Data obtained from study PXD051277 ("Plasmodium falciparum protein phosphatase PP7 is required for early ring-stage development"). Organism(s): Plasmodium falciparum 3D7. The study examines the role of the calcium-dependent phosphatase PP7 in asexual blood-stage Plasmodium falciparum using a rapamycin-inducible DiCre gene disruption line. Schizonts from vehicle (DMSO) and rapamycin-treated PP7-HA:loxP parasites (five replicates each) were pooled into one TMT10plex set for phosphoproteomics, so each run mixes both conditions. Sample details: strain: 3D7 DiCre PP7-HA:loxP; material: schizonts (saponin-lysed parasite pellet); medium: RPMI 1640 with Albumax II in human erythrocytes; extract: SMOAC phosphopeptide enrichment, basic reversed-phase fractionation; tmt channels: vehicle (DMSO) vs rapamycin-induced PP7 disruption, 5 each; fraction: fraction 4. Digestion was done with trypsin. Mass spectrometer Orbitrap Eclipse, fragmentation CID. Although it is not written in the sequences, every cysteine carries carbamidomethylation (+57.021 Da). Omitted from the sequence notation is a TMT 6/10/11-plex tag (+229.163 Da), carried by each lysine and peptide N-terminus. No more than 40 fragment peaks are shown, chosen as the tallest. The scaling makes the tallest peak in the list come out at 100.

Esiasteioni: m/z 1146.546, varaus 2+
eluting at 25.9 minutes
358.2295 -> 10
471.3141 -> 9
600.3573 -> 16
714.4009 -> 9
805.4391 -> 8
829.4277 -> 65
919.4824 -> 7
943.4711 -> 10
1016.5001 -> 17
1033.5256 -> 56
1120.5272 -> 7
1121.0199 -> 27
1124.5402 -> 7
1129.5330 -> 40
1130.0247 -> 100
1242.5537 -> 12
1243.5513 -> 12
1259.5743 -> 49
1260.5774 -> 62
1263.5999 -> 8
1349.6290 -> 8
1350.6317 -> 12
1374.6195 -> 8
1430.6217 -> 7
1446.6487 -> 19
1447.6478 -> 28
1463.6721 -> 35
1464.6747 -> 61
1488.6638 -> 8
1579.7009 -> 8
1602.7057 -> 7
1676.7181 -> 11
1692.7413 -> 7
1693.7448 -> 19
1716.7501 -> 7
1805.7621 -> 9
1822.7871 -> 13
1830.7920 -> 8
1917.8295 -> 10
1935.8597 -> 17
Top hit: QIENDNSNDNNNNNSK
Match probability: 0.99
Could also be: none close
PTMs: only the fixed ones | Chemical formula: C84[13C]8H148N28[15N]2O38 | Calculated monoisotopic mass: 2291.0780 Da | Cleavages seen: 9 of 15 | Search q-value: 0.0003 | Organism: Plasmodium falciparum
Peak assignments:
358.2295 -> 10 (b1)
471.3141 -> 9 (b2)
600.3573 -> 16 (b3)
714.4009 -> 9 (b4)
805.4391 -> 8 (y5)
829.4277 -> 65 (b5)
919.4824 -> 7 (y6)
943.4711 -> 10 (b6)
1016.5001 -> 17 (y7-NH3)
1033.5256 -> 56 (y7)
1120.5272 -> 7 (?)
1121.0199 -> 27 (?)
1124.5402 -> 7 (?)
1129.5330 -> 40 (?)
1130.0247 -> 100 (?)
1242.5537 -> 12 (b9-NH3)
1243.5513 -> 12 (b9-NH3 13C)
1259.5743 -> 49 (b9)
1260.5774 -> 62 (b9 13C)
1263.5999 -> 8 (?)
1349.6290 -> 8 (y10)
1350.6317 -> 12 (y10 13C)
1374.6195 -> 8 (?)
1430.6217 -> 7 (?)
1446.6487 -> 19 (y11-NH3)
1447.6478 -> 28 (y11-NH3 13C)
1463.6721 -> 35 (y11)
1464.6747 -> 61 (y11 13C)
1488.6638 -> 8 (?)
1579.7009 -> 8 (?)
1602.7057 -> 7 (?)
1676.7181 -> 11 (?)
1692.7413 -> 7 (y13)
1693.7448 -> 19 (?)
1716.7501 -> 7 (?)
1805.7621 -> 9 (?)
1822.7871 -> 13 (?)
1830.7920 -> 8 (?)
1917.8295 -> 10 (y15-NH3)
1935.8597 -> 17 (?)